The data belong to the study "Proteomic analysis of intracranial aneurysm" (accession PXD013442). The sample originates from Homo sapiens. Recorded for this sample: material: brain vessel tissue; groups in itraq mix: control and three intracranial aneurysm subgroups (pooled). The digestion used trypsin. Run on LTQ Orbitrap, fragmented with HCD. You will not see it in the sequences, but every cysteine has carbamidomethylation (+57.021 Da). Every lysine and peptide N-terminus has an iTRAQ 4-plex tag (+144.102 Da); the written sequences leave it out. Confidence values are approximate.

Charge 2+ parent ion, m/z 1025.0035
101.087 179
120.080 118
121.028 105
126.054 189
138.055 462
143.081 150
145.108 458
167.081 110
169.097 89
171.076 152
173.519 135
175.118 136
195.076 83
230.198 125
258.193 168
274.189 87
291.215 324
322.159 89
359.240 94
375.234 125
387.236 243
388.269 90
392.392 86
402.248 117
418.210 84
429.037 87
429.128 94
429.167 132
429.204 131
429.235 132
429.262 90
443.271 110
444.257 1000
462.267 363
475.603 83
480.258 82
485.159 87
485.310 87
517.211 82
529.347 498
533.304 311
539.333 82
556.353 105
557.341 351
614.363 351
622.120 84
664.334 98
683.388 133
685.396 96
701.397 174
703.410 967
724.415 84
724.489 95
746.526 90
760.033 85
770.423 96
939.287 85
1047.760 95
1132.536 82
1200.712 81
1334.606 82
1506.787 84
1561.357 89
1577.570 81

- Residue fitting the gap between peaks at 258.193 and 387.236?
  The gap is 129.043, which matches glutamate (E), residue mass 129.043.

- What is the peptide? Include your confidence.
  LEGLGSSEADQDGLASTVR 90%

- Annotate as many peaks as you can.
  y1 175.118
y2 274.189
y3 375.234
y4 462.267
y5 533.304
y7 703.410
b1 258.193
b2 387.236
b3 444.257
b4 557.341
b5 614.363
b6 701.397
y7-H2O 685.396
b4-H2O 539.333
b6-H2O 683.388
b7-H2O 770.423
a1 230.198
a2 359.240
a4 529.347
intact tag 145.108

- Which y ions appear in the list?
  y1, y2, y3, y4, y5 and y7.

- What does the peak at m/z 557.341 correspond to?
  The peak at m/z 557.341 is assigned to b4, which represents the first 4 residues (LEGL), charge 1+.

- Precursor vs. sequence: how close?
  m/z calculated: 1025.0145. Resulting error: -10.7 ppm.

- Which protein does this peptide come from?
  Cytoskeleton-associated protein 4 (CKAP4, Q07065), residues 455 to 473.